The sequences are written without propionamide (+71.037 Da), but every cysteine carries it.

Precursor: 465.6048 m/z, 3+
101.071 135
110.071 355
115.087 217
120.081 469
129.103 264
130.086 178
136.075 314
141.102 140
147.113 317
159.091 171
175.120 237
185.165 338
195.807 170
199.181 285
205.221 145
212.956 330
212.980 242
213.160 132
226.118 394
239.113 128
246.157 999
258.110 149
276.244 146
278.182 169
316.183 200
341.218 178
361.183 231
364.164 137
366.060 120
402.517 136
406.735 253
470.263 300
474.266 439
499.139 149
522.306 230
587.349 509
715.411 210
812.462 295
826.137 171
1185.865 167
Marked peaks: 175.120 (y1), 246.157 (y2), 361.183 (y3), 474.266 (y4), 587.349 (y5), 715.411 (y6), 812.462 (y7), 406.735 (y7++), 213.160 (b2), 341.218 (b3), 470.263 (b4), 185.165 (a2), 226.118 (internal PQ), 258.110 (internal QE), 101.071 (Imm-Q)
Match: IVQEIPQLLDAR
ID confidence: 0.99
Modifications: none | Calculated monoisotopic mass: 1393.7929 Da | Precursor mass error: -0.2 ppm | Backbone bonds with an ion: 10 of 11 | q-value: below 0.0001 | Protein: Neutral cholesterol ester hydrolase 1 (NCEH1, Q1JQE6) | Neutral mass: 1393.793 Da

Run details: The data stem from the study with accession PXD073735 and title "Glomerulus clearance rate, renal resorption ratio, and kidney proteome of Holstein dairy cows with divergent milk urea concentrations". The sample was taken from Bos taurus. The sample: strain: German Holstein; material: kidney cortex and medulla; medium: total mixed ration, 15% crude protein. enzyme=trypsin. MS instrument: Q Exactive HF.